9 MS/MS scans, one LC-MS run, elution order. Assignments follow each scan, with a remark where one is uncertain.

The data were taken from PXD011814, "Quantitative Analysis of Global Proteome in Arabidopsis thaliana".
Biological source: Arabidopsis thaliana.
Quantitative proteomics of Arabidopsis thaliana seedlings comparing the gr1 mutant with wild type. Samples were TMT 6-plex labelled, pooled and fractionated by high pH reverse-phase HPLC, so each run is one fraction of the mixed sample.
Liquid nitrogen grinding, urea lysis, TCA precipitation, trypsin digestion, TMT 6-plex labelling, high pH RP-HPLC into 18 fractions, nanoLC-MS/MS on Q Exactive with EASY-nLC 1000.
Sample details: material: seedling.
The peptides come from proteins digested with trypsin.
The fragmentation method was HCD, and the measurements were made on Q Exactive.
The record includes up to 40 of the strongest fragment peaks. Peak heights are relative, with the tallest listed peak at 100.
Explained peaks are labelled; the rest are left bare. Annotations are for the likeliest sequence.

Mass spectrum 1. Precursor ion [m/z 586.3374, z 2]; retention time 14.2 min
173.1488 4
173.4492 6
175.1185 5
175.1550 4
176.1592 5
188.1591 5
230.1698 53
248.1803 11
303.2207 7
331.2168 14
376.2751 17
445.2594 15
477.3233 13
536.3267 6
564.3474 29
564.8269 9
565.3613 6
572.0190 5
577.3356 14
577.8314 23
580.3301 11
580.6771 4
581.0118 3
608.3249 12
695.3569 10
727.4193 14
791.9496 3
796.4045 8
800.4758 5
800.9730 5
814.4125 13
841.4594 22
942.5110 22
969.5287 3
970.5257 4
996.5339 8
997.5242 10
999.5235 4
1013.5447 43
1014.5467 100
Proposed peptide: no reliable match

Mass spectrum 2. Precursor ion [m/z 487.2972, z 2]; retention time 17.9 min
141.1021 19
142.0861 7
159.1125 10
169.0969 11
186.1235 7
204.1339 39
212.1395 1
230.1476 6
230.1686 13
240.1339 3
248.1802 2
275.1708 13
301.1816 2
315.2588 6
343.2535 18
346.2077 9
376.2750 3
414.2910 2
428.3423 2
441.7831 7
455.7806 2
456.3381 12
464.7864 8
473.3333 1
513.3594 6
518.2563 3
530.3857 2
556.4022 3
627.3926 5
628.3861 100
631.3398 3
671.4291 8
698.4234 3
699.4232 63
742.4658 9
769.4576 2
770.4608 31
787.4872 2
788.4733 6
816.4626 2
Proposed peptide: unassigned

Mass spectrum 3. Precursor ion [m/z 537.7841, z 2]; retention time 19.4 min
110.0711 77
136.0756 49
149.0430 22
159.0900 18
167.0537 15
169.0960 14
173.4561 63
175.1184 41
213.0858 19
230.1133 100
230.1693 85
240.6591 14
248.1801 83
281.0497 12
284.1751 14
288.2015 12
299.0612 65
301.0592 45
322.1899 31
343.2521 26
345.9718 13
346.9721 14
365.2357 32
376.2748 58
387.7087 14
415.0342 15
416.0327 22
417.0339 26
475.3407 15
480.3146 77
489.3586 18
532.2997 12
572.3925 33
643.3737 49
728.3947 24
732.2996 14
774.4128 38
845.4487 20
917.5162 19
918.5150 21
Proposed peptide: no reliable match

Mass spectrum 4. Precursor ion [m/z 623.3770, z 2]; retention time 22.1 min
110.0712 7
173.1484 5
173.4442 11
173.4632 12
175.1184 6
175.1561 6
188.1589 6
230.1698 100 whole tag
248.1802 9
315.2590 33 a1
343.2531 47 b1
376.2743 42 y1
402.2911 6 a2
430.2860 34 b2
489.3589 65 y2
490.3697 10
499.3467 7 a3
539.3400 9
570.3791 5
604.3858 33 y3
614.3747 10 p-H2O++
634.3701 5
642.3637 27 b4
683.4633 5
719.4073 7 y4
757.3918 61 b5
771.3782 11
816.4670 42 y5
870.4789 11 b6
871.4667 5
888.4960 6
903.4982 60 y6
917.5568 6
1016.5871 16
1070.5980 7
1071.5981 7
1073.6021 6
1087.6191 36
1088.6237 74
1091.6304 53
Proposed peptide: [TMT6plex]-ISPDDIK[TMT6plex]
Certainty: 98%
Next best: -

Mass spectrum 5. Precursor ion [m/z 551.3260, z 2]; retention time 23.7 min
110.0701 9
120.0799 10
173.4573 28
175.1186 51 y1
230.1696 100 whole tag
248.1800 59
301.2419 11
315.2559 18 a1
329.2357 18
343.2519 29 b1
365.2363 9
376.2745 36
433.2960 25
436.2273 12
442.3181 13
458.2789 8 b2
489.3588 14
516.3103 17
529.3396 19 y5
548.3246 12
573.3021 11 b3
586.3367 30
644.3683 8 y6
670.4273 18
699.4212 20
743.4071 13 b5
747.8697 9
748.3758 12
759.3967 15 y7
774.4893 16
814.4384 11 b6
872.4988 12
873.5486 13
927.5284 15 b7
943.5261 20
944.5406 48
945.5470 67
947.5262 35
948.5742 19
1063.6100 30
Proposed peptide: [TMT6plex]-LDDGLAIR
Certainty: 85%
Next best: -

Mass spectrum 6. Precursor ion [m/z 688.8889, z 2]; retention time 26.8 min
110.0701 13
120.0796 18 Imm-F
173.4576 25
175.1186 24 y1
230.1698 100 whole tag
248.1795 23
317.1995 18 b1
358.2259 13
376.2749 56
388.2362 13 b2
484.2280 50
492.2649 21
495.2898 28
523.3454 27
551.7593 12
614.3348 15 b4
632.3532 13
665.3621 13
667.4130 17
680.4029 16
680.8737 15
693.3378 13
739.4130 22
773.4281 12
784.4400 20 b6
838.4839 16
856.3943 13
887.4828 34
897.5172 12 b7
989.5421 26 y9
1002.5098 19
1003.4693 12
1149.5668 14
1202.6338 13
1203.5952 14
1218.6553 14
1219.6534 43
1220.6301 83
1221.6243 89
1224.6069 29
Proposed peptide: [TMT6plex]-SAPEVALFSAR
Certainty: 85%
Next best: -
Likely interfering peptide: [TMT6plex]-FDNSYFK[TMT6plex]/2 at m/z 689.87, with y1 376.2749, b2 492.2649, y2 523.3454, b4 693.3378, y5 887.4828, y6 1002.5098, b6 1003.4693

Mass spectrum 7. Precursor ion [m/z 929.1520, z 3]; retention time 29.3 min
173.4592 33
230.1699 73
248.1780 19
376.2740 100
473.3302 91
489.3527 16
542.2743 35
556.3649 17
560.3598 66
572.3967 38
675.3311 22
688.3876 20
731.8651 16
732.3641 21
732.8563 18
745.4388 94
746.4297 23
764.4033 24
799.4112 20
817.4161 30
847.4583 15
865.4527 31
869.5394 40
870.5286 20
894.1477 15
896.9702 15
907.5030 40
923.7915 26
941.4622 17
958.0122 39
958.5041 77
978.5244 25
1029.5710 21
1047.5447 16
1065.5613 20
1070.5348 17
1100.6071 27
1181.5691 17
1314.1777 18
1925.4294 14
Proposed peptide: no confident match

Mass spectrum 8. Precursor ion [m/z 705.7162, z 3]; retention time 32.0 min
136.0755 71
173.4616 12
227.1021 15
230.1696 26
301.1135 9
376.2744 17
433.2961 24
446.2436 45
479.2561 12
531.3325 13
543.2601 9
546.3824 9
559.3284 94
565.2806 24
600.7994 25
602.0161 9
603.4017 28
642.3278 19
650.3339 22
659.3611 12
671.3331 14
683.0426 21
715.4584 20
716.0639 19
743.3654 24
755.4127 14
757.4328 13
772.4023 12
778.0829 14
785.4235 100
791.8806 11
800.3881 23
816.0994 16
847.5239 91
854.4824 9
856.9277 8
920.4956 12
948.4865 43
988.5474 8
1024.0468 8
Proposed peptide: no peptide assigned

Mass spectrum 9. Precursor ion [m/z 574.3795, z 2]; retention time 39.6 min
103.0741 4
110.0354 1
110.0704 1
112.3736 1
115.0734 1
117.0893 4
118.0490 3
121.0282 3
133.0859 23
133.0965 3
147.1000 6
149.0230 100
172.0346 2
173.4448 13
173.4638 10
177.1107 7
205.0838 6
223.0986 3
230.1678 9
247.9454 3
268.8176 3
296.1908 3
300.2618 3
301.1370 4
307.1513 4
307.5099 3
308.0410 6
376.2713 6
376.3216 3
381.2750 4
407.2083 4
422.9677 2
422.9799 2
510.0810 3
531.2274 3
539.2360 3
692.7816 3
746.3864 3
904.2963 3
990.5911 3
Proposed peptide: unidentified